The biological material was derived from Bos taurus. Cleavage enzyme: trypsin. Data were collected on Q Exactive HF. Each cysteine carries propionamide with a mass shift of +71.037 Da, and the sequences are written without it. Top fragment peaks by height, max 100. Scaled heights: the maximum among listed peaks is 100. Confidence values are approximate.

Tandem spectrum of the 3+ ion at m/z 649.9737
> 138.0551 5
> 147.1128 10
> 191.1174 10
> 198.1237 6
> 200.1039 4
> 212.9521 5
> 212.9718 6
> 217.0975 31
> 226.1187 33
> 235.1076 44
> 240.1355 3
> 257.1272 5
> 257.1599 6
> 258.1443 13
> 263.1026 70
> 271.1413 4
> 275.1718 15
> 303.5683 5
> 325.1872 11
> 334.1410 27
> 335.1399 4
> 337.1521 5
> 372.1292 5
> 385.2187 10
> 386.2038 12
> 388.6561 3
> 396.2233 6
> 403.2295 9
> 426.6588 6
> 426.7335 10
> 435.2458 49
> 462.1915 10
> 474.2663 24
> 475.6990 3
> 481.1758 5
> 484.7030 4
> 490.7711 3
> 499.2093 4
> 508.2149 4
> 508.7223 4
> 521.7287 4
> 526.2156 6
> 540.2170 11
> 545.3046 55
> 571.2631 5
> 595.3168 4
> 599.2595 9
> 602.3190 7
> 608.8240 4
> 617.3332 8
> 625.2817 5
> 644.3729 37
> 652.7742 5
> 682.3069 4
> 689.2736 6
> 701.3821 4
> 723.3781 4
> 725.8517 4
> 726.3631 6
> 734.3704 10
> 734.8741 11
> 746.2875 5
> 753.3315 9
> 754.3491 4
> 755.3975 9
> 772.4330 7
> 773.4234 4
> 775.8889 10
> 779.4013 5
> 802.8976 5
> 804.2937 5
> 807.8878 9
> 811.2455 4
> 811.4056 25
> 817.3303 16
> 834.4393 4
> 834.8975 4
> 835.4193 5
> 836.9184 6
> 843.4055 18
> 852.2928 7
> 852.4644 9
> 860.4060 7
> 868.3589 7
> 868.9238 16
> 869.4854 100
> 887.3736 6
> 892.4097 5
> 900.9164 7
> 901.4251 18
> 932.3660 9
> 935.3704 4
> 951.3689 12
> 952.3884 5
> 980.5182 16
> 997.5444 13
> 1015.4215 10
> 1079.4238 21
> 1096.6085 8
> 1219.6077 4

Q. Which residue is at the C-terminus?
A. Residue: lysine (K).

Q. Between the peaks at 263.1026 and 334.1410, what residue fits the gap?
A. For a gap of 71.0384, the match is alanine (A), with residue mass 71.0371.

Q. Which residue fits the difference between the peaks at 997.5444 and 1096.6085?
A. Measured gap 99.0641 versus residue mass 99.0684: a match to valine (V).

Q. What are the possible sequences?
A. FDAM(ox)SM(ox)HVQPQVAAQQK
Estimated probability: 99%

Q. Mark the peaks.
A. {"y8": 869.49, "b2": 263.10, "y5": 545.30, "y8^2+": 435.25, "a2": 235.11, "y6": 644.37, "int QP": 226.12, "b3": 334.14, "y15-64^2+": 811.41, "y4": 474.27, "b9": 1079.42, "y15^2+": 843.41, "y9-17": 980.52, "y16-64^2+": 868.92, "y2": 275.17, "y2-17": 258.14, "y9": 997.54, "b8": 951.37, "y3-17": 386.20, "b9^2+": 540.22, "int VQP": 325.19, "y13^2+ M+1": 734.87, "y1": 147.11, "y14-64^2+": 775.89, "y13^2+": 734.37, "y8-17^2+": 426.73, "y3-18": 385.22, "y8-17": 852.46, "y14^2+": 807.89, "y7-17": 755.40, "y3": 403.23, "y10": 1096.61, "y11^2+": 617.33, "y16^2+": 900.92, "y7": 772.43, "b7": 852.29, "int QP-28": 198.12, "b8-64": 887.37, "y2-18": 257.16, "b7^2+": 426.66, "int PQVA": 396.22, "b11^2+": 652.77, "b4": 481.18, "y15-17^2+": 834.90, "y13-17^2+": 725.85, "int PQVAAQ": 595.32, "int AQ": 200.10, "int AAQ": 271.14, "y11-17^2+": 608.82}